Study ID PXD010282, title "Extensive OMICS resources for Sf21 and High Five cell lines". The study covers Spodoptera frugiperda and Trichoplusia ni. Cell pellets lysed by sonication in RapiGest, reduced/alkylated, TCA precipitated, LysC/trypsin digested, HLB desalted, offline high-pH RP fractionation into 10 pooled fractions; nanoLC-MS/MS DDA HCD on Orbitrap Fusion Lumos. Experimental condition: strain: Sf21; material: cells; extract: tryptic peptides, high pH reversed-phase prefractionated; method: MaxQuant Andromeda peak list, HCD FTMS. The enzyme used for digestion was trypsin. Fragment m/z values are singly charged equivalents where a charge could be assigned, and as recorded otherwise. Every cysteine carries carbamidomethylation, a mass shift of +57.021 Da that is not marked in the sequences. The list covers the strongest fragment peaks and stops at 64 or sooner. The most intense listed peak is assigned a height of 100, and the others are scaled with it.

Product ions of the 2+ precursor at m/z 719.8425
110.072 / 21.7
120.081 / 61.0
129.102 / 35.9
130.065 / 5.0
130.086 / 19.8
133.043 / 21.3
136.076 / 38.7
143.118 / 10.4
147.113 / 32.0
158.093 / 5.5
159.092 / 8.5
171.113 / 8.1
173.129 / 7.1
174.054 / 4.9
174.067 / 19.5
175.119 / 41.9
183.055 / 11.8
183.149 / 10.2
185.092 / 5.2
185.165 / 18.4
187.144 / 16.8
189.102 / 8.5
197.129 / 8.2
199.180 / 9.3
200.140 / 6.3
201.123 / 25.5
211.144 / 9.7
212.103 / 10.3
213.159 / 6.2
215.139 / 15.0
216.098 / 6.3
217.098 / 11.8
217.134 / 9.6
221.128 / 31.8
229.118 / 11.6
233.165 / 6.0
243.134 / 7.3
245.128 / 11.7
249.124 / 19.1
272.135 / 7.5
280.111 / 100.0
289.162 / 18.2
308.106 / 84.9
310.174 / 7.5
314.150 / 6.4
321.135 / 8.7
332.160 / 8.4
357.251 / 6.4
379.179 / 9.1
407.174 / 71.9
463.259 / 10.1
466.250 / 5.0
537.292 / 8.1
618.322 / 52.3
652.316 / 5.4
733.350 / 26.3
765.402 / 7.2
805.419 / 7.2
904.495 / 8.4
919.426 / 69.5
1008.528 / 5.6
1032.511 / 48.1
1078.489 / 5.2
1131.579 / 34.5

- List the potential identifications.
  - CFVIWDSIENR | 99%

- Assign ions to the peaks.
  175.119 = y1 +R, 289.162 = y2 +N, 618.322 = y5 +SIE, 733.350 = y6 +D, 919.426 = y7 +W, 1032.511 = y8 +I, 1131.579 = y9 +V, 308.106 = b2 +CF, 407.174 = b3 +V, 158.093 = y1-NH3, 272.135 = y2-NH3, 133.043 = a1, 280.111 = a2, 379.179 = a3, 173.129 = internal SI-CO, 185.165 = internal VI-CO, 201.123 = internal SI, 213.159 = internal VI, 215.139 = internal IE-CO, 243.134 = internal IE, 120.081 = F immonium, 159.092 = W immonium

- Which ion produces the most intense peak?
  The peak at m/z 280.111 is the ion a2, which here means the first 2 residues (CF), charge 1+, minus CO.

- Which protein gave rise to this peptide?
  Uncharacterized protein LOC118273926 (LOC118273926, A0A9R0ENP6, Spodoptera frugiperda), residues 1205 to 1215; the same sequence is also encoded elsewhere (other genes: 1).

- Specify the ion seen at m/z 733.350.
  The ion y6 gives the peak at m/z 733.350; it corresponds to the last 6 residues (DSIENR), charge 1+.